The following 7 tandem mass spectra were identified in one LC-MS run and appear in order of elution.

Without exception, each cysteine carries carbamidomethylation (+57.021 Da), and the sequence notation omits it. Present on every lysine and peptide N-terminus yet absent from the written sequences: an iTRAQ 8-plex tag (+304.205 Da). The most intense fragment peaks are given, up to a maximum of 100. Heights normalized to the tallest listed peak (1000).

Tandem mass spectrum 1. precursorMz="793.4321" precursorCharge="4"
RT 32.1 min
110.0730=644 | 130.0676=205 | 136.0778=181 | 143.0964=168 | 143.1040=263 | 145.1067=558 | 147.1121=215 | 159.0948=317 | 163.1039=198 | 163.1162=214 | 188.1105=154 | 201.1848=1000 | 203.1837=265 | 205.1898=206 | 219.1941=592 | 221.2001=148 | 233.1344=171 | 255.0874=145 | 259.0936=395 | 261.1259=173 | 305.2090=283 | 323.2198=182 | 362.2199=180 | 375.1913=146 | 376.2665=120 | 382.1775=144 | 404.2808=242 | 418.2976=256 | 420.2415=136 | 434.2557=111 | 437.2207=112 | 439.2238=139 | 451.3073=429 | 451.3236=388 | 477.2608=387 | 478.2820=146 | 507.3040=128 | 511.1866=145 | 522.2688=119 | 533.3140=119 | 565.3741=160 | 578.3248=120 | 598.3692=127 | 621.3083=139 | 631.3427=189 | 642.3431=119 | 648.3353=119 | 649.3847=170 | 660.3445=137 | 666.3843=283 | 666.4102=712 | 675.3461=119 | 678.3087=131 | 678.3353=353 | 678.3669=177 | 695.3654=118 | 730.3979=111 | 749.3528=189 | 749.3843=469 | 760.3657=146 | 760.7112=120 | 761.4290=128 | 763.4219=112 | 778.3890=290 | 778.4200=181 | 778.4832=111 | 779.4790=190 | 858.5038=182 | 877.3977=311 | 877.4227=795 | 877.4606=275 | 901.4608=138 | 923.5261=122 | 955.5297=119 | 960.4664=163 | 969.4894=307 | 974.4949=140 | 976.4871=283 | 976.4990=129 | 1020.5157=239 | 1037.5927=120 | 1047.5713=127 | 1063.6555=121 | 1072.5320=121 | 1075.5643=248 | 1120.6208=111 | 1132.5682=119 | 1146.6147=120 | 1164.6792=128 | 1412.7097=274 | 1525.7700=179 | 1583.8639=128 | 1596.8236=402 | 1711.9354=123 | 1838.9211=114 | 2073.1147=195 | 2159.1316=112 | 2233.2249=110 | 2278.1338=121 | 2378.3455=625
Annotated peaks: 451.3236 y1; 666.4102 y3; 779.4790 y4; 1063.6555 y7; 1164.6792 y8; 477.2608 b2; 621.3083 b4; 678.3353 b5; 749.3843 b6; 877.4227 b7; 976.4990 b8; 1075.5643 b9; 1146.6147 b10; 642.3431 b11^2; 1412.7097 b12; 1525.7700 b13; 1596.8236 b14; 760.3657 b20^3; 649.3847 y3-NH3; 1047.5713 a9; 110.0730 Imm-H
Assignment: GDGSGAQVVAHELAHSWTGNLITNK - secure

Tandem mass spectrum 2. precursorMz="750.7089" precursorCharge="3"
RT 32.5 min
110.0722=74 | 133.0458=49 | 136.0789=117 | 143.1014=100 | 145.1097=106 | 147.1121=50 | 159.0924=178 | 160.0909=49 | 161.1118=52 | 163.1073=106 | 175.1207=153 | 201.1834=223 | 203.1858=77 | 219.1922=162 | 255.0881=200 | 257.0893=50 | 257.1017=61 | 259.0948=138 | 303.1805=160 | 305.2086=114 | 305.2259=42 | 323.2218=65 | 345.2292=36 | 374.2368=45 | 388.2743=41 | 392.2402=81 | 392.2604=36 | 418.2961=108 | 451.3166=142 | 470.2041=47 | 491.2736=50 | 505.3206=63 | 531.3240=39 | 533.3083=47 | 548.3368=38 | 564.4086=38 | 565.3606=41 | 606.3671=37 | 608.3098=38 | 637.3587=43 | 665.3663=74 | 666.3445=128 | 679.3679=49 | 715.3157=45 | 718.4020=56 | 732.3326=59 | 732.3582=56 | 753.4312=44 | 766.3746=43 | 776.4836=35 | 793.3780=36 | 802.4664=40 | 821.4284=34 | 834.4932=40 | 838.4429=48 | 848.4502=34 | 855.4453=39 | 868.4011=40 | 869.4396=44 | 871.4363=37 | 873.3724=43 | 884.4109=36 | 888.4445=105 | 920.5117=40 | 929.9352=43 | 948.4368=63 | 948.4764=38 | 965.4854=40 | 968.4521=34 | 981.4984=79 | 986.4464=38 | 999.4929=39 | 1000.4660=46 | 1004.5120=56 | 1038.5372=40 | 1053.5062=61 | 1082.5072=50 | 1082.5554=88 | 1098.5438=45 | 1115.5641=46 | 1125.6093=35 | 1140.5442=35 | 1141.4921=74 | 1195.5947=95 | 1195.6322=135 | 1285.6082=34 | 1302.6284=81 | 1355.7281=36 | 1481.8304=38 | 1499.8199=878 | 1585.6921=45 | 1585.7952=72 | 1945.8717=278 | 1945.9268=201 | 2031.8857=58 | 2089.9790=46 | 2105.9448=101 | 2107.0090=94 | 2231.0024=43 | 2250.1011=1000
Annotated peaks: 175.1207 y1; 303.1805 y2; 732.3326 y5; 888.4445 y6; 1302.6284 y9; 793.3780 y12^2; 929.9352 y14^2; 392.2402 b1; 505.3206 b2; 665.3663 b3; 948.4764 b6; 715.3157 y5-NH3; 986.4464 y7-NH3; 1098.5438 y8-H2O; 1285.6082 y9-NH3; 637.3587 a3; 2250.1011 p; 159.0924 Imm-W
Assignment: SLCPGEWIDRWNEQR - probable

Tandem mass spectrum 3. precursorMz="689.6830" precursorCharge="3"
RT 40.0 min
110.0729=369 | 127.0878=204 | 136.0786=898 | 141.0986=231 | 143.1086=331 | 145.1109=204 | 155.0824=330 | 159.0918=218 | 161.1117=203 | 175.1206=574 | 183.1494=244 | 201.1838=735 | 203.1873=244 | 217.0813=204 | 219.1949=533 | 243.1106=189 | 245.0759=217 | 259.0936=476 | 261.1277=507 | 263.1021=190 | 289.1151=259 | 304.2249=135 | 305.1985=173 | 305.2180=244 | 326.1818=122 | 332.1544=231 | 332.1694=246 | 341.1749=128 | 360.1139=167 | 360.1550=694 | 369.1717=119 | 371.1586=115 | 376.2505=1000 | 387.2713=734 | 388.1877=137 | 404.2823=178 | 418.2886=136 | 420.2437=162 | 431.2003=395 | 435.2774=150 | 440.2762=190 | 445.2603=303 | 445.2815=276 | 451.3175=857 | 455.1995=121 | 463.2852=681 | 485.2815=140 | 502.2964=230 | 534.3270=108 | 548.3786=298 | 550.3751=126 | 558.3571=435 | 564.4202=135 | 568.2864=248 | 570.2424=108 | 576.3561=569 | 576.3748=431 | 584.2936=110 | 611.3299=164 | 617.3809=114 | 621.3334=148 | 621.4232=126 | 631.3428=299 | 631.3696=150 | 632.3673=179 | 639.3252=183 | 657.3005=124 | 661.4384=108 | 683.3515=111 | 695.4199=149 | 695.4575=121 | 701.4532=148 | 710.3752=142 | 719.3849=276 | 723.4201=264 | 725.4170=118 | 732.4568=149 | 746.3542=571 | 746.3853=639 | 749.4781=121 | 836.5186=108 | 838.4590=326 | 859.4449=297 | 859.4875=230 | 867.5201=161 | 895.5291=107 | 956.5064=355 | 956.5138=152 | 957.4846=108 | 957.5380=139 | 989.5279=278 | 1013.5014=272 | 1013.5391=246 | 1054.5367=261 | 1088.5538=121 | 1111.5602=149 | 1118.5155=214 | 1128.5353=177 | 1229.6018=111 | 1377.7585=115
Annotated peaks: 175.1206 y1; 387.2713 y3; 502.2964 y4; 631.3428 y5; 746.3542 y6; 859.4449 y7; 956.5064 y8; 1013.5391 y9; 1128.5353 y10; 1229.6018 y11; 376.2505 b1; 463.2852 b2; 576.3748 b3; 723.4201 b4; 838.4590 b5; 1054.5367 b7; 1111.5602 b8; 485.2815 y4-NH3; 558.3571 b3-H2O; 548.3786 a3; 371.1586 internal TDGP; 570.2424 internal PIDED
Assignment: ASLFDTDGPIDEDVLR - secure

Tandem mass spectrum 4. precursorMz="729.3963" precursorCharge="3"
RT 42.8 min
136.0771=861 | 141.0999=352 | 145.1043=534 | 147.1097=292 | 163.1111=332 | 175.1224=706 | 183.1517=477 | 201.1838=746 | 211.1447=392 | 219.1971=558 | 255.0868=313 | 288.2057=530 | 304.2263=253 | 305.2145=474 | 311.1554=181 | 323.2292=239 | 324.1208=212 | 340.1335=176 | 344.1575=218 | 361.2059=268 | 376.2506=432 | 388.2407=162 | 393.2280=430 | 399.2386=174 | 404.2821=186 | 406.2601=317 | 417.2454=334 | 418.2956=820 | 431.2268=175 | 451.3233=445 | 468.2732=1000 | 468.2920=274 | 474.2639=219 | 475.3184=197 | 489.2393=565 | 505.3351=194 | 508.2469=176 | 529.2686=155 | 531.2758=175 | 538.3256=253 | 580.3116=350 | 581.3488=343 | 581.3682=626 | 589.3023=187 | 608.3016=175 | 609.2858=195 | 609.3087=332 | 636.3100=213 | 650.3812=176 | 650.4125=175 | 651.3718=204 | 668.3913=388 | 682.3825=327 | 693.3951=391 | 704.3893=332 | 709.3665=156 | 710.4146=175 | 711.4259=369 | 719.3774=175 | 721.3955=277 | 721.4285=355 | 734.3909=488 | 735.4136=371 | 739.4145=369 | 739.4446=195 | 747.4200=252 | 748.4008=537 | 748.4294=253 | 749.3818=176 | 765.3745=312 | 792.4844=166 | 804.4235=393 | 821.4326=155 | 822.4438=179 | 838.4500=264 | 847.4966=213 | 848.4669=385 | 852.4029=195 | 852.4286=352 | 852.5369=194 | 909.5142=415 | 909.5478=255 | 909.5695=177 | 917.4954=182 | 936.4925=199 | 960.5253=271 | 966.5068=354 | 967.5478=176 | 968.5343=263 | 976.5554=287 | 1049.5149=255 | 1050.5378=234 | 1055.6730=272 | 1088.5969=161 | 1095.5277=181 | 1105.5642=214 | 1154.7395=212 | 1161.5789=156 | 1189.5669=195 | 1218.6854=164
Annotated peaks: 175.1224 y1; 288.2057 y2; 417.2454 y3; 580.3116 y4; 693.3951 y5; 468.2732 b1; 581.3682 b2; 668.3913 b3; 739.4145 b4; 909.5478 b6; 399.2386 y3-H2O; 804.4235 y6-NH3; 917.4954 y7-H2O; 650.3812 b3-H2O; 721.4285 b4-H2O; 136.0771 Imm-Y; 305.2145 whole tag
Assignment: YLSALGVENNQLYELR - secure

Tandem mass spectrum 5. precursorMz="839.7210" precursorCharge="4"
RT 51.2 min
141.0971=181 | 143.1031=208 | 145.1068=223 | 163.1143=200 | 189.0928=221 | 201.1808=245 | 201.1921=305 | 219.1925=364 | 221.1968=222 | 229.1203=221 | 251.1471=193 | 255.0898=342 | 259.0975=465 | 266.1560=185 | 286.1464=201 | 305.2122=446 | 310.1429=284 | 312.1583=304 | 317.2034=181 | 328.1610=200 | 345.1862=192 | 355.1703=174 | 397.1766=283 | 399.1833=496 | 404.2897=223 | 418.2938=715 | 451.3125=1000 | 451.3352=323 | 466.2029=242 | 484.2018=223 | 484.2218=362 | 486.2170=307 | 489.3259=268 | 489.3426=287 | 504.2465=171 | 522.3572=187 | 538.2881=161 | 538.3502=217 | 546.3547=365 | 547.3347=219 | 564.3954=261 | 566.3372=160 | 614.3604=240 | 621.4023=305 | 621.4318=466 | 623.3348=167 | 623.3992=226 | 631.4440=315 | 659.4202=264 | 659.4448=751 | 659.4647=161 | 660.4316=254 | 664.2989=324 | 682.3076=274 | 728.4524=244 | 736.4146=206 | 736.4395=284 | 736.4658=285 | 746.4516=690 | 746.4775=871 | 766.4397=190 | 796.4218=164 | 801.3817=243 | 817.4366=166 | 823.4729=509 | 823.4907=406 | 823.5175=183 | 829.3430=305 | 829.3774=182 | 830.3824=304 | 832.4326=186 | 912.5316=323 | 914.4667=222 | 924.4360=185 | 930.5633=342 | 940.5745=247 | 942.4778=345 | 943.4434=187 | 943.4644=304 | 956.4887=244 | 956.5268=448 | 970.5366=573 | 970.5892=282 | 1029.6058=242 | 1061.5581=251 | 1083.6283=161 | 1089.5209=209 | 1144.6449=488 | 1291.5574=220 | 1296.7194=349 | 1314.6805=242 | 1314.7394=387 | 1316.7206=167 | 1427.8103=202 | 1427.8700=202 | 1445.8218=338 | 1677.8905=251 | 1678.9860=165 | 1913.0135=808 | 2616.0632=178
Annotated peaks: 451.3125 y1; 564.3954 y2; 621.4318 y3; 1427.8103 y10; 418.2938 b1; 489.3259 b2; 546.3547 b3; 659.4448 b4; 746.4775 b5; 930.5633 b7; 1029.6058 b8; 1144.6449 b9; 1445.8218 b12; 728.4524 b5-H2O; 912.5316 b7-H2O; 1314.7394 b11-H2O; 631.4440 a4; 399.1833 internal PSVD; 484.2018 internal PPDSS; 305.2122 whole tag
Assignment: LAGISPSVDTSLPPDSSPTFLFSNGLK - secure

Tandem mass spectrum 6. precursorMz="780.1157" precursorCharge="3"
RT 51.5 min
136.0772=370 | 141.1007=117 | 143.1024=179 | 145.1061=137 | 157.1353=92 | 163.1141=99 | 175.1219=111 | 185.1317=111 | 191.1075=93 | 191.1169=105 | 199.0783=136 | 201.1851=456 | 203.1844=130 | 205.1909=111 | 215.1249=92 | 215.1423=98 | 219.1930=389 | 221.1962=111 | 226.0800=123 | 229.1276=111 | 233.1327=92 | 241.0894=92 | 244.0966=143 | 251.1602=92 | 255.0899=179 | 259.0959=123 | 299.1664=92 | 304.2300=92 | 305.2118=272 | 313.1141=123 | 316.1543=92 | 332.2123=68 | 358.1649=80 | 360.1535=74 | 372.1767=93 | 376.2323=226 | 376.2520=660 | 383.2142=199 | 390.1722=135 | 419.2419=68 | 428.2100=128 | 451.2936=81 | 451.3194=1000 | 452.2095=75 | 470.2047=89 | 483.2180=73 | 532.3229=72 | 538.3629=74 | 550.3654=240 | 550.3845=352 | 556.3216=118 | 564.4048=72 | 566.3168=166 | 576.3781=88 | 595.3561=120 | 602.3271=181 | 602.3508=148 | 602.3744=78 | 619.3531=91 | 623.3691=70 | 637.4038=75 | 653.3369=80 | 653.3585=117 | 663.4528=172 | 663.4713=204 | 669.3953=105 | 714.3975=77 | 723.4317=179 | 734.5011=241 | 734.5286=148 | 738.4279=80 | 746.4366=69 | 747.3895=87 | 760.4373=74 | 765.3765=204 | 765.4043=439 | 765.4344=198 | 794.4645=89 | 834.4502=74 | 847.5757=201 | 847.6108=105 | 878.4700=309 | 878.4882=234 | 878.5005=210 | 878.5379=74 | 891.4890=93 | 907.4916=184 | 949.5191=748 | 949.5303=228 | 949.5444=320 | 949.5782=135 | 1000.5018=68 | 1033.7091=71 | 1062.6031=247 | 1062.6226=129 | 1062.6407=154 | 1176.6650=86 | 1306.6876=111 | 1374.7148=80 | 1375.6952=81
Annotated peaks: 451.3194 y1; 550.3845 y2; 663.4713 y3; 734.5011 y4; 847.5757 y5; 1033.7091 y7; 376.2520 b1; 602.3508 b3; 765.4043 b4; 878.4882 b5; 949.5303 b6; 1062.6226 b7; 1176.6650 b8; 747.3895 b4-H2O; 1374.7148 b10-H2O; 1375.6952 b10-NH3; 136.0772 Imm-Y; 305.2118 whole tag
Assignment: APEYLALNESVIALVK - secure

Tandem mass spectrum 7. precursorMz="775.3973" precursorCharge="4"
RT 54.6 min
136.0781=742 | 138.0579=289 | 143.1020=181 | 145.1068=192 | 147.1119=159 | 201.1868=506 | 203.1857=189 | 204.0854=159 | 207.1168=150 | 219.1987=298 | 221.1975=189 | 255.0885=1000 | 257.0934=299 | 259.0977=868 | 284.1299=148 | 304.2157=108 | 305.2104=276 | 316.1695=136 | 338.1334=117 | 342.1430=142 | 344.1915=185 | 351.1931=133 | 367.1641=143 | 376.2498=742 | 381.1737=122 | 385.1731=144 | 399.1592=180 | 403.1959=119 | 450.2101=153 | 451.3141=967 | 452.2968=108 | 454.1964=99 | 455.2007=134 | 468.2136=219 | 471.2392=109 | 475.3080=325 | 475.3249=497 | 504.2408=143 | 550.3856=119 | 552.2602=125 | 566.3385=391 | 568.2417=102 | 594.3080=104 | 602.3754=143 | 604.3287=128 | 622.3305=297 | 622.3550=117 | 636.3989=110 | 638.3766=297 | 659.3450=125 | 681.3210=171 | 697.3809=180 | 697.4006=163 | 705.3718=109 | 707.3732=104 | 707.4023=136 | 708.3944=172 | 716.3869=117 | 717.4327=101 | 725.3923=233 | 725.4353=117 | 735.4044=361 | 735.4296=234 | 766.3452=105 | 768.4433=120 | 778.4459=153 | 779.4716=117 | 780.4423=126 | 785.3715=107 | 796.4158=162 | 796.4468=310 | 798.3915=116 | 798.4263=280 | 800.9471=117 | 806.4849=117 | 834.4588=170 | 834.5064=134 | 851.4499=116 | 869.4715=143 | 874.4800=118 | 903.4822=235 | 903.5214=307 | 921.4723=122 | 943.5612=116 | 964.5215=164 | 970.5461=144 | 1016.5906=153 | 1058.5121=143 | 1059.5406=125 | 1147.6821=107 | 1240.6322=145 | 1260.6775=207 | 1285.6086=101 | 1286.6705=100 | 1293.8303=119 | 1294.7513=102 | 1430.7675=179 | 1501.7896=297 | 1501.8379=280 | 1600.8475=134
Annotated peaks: 451.3141 y1; 566.3385 y2; 697.3809 y3; 798.4263 y4; 869.4715 y5; 376.2498 b1; 475.3080 b2; 638.3766 b3; 796.4468 b5; 851.4499 y5-H2O; 707.4023 b4-H2O; 778.4459 b5-H2O; 1285.6086 b10-H2O; 136.0781 Imm-Y; 305.2104 whole tag
Assignment: AVYSAFDGTSYLFSSDITATMDK - probable

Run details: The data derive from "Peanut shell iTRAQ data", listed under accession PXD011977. Origin (species): Arachis hypogaea. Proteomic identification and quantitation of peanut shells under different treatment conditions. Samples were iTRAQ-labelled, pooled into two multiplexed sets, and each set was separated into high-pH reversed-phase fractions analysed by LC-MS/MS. The sample: run type: fraction series; material: shell; extract: high-pH reversed-phase peptide fraction; itraq channels: mixed treatment conditions. Enzymatic digestion was performed using trypsin. Note that the instrument was TripleTOF 5600.